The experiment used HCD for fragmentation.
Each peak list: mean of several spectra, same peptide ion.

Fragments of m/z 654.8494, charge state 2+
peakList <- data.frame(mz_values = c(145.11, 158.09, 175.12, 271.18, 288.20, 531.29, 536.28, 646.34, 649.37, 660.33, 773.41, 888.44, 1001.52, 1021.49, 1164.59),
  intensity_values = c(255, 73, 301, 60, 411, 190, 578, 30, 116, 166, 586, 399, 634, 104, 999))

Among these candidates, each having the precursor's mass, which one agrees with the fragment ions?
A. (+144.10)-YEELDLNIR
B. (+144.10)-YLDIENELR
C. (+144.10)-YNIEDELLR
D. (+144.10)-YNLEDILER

The answer is B.

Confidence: 99%
Fragment annotation:
145.11 → whole tag
158.09 → y1-NH3
175.12 → y1
271.18 → y2-NH3
288.20 → y2
531.29 → y4
536.28 → b3
646.34 → precursor-NH3²⁺
649.37 → b4
660.33 → y5
773.41 → y6
888.44 → y7
1001.52 → y8
1021.49 → b7